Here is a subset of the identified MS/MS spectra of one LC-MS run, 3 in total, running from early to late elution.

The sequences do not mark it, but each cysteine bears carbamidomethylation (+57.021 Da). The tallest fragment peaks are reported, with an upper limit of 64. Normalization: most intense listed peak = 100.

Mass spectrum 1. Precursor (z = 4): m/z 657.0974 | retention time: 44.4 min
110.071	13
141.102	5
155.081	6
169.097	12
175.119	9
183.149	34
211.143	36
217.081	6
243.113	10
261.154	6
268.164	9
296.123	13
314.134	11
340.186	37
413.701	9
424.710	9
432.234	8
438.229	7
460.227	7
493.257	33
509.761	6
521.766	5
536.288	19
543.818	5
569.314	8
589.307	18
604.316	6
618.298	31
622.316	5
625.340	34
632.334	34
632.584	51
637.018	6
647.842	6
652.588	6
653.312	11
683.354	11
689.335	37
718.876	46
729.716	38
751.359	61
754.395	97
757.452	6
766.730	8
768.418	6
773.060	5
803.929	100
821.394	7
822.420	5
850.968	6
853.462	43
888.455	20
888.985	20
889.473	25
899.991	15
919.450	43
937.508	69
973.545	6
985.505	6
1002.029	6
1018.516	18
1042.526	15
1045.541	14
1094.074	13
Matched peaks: y16(2+) at 803.929 | y15(2+) at 754.395 | y19(2+) at 937.508 | y25(4+) 13C at 632.584 | y14(2+) at 718.876 | y17(2+) at 853.462 | y22(3+) at 729.716 | int PLE at 340.186 | y6 at 689.335 | int PL at 211.143 | y19(3+) at 625.340 | y25(4+) at 632.334 | int PL-CO at 183.149 | y5 at 618.298 | y18(2+) at 888.985 | y16(3+) at 536.288 | y21(2+) at 1045.541 | int EPS-H2O at 296.123 | imm(H) at 110.071 | y22(2+) at 1094.074 | a2 at 169.097 | int PLEPSE at 653.312 | y13(2+) at 683.354 | int EPS at 314.134 | y1 at 175.119 | y7(2+) at 413.701 | int PAV at 268.164 | y3 at 432.234 | y17(3+) at 569.314 | y20(2+) at 1002.029 | prec-H2O(4+) at 652.588 | int SE at 217.081 | y12(2+) at 647.842
Top candidate: [+42.0106]-GPLEPSEPAVVAAARVGVGHAGEWAR (confidence 0.90)
Molecular formula: C116H181N35O35 | Matched intensity: 70% | Bonds covered: 17 of 25 | From protein: DNA-3-methyladenine glycosylase (MPG, P29372) | Residues: 247-272

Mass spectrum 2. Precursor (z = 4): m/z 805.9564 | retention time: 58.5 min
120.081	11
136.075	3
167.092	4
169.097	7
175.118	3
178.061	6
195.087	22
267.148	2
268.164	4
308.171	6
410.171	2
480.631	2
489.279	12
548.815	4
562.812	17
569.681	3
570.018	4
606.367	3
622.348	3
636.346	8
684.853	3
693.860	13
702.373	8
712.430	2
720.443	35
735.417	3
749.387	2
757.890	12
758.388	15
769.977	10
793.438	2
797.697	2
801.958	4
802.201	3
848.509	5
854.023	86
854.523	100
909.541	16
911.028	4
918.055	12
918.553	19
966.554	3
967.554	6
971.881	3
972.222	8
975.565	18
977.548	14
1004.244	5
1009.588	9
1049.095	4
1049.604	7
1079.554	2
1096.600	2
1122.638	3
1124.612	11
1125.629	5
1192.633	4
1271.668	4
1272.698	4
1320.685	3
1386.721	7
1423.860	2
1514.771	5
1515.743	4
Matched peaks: y16(2+) 13C at 854.523 | y16(2+) at 854.023 | y13(2+) at 720.443 | b2 at 195.087 | y17(2+) 13C at 918.553 | y18(2+) at 975.565 | b10(2+) at 562.812 | y17-NH3(2+) at 909.541 | b13(2+) 13C at 758.388 | b9 at 977.548 | b12(2+) at 693.860 | b13(2+) at 757.890 | y17(2+) at 918.055 | b9(2+) at 489.279 | imm(F) at 120.081 | b10 at 1124.612 | y14(2+) at 769.977 | y27(3+) at 1009.588 | b11(2+) at 636.346 | y26(3+) 13C at 972.222 | y19(2+) 13C at 1049.604 | int PA at 169.097 | b12 at 1386.721 | b3 at 308.171 | b13 at 1514.771 | b8 at 848.509 | a2 at 167.092 | y16(3+) 13C at 570.018 | y19(2+) at 1049.095 | int PAV at 268.164 | y20(2+) at 1122.638 | y26(3+) at 971.881 | y16(3+) at 569.681 | y18-H2O(2+) at 966.554 | y1 at 175.118 | b12-H2O(2+) at 684.853 | b7 at 735.417 | y13(3+) at 480.631 | int FFD at 410.171
Top candidate: GHLTRLGLEFFDQPAVPLARAFLGQVLVR (confidence 0.90)
Molecular formula: C150H238N42O37 | Matched intensity: 85% | Bonds covered: 12 of 28 | From protein: DNA-3-methyladenine glycosylase (MPG, P29372) | Residues: 81-109

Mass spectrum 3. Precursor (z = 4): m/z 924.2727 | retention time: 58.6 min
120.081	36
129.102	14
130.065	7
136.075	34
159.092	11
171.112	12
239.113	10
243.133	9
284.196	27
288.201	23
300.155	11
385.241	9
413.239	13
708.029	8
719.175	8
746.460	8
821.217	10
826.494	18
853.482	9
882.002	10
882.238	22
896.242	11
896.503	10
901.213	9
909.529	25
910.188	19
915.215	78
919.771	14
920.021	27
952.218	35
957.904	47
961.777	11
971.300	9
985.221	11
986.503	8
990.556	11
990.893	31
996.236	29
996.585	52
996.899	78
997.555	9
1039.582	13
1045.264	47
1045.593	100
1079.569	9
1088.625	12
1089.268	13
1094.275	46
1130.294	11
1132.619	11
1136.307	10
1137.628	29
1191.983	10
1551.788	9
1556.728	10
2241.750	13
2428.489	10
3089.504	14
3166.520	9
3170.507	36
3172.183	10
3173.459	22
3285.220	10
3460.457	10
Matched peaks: y28(3+) 13C at 1045.593 | y25(3+) at 915.215 | y28(3+) at 1045.264 | y26(3+) at 957.904 | y29(3+) at 1094.275 | imm(F) at 120.081 | y27(3+) at 996.236 | prec-NH3(4+) 13C at 920.021 | b3 at 284.196 | y2 at 288.201 | prec-NH3(4+) at 919.771 | b4 at 413.239 | b2 at 171.112 | int GLE at 300.155 | a4 at 385.241
Top candidate: LGLEFFDQPAVPLARAFLGQVLVRRLPNGTELR at M+1 (confidence 0.85)
Molecular formula: C170H274N48O44 | Matched intensity: 40% | Bonds covered: 8 of 32 | From protein: DNA-3-methyladenine glycosylase (MPG, P29372) | Residues: 86-118

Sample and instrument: The sample analysed here came from Homo sapiens. Digestion enzyme: trypsin. Fragmentation | HCD.